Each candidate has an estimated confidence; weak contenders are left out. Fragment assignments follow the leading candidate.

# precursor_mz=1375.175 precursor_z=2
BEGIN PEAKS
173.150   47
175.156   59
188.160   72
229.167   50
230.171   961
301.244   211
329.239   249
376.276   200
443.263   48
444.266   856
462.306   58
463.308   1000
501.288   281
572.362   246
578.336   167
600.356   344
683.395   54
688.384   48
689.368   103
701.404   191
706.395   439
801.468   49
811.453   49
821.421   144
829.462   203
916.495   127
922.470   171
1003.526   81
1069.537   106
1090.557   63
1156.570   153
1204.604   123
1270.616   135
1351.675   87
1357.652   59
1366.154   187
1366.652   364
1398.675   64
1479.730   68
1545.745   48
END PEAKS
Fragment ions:
- y1 +K(tmt), 376.28
- y2 +S, 463.31
- y3 +D, 578.34
- y4 +Q, 706.40
- y5 +D, 821.42
- y6 +T, 922.47
- y7 +F, 1069.54
- y8 +S, 1156.57
- y9 +N, 1270.62
- y10 +Q, 1398.68
- y11 +F, 1545.75
- b1 +(tmt)-V, 329.24
- b2 +D, 444.27
- b3 +G, 501.29
- b4 +V, 600.36
- b5 +T, 701.40
- b6 +Q, 829.46
- b7 +S, 916.50
- b8 +S, 1003.53
- b9 +S, 1090.56
- b10 +N, 1204.60
- b11 +F, 1351.68
- b12 +Q, 1479.73
- y4-H2O, 688.38
- y4-NH3, 689.37
- b5-H2O, 683.40
- b6-H2O, 811.45
- a1, 301.24
- a4, 572.36
- a6, 801.47
- parent-NH3 2+, 1366.65
- tag ion, 230.17
Likeliest peptide: (tmt)-VDGVTQSSSNFQNSFTDQDSK(tmt) 99%
Monoisotopic mass: 2748.3244 Da | Intensity explained: 93% | Neutral mass: 2748.335 Da | Residues the ladder does not order: none

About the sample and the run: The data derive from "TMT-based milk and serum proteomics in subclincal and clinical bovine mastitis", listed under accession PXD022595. The sample derives from Bos taurus. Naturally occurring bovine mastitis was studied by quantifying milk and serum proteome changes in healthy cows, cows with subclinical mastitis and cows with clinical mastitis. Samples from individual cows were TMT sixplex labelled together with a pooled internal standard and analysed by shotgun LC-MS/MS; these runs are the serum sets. Sample details: material: serum. Protease used: trypsin. The spectra were recorded on Q Exactive.